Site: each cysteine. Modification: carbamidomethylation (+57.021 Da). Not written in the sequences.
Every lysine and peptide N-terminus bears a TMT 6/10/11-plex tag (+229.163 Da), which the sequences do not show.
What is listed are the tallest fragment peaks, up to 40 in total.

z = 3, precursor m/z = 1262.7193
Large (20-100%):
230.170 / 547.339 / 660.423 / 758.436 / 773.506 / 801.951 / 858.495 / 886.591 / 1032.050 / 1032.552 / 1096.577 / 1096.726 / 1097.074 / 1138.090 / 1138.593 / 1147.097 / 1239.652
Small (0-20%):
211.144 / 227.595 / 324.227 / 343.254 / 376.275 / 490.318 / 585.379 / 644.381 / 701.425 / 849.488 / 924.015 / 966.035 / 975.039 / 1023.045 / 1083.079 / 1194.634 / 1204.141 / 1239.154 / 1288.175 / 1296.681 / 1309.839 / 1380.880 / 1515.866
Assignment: LLESKEELDSLMTDETIANVPILILGNK, probability 99%
PTMs: only the fixed ones | Share of listed intensity explained: 91% | Bond coverage: 19 of 27 | From protein: Small COPII coat GTPase SAR1B (Sar1b, Q9CQC9) | Location: 108-135 | Neutral mass: 3785.136 Da | Residues the ladder does not order: L2-E3, S4-E7, L8-D9, T13-D14, N19-V20, P21-I22
Peak labels: internal-PI 211.14, cleaved tag 230.17, internal-PIL 324.23, b1 343.25, y1 376.28, y2 490.32, y3 547.34, b3 585.38, b7^2 644.38, y4 660.42, b9^2 758.44, y5 773.51, b10^2 801.95, b11-H2O^2 849.49, b11^2 858.50, y6 886.59, b12^2 924.02, b14-H2O^2 1023.05, b14^2 1032.05, b14^2 13C 1032.55, b15^2 1096.58, y8 1096.73, b15^2 13C 1097.07, b16-H2O^2 1138.09, b16-H2O^2 13C 1138.59, b16^2 1147.10, b17-H2O^2 1194.63, b18^2 1239.15, b18^2 13C 1239.65, y10 1309.84, y11 1380.88, b9 1515.87

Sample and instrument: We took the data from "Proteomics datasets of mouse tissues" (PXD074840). Sampled organism(s): Mus musculus. Sample details: strain: C57BL/6N; sex: male and female mixed in TMT set. Proteolytic enzyme: trypsin. Instrument: Orbitrap Exploris 240; fragmentation: HCD.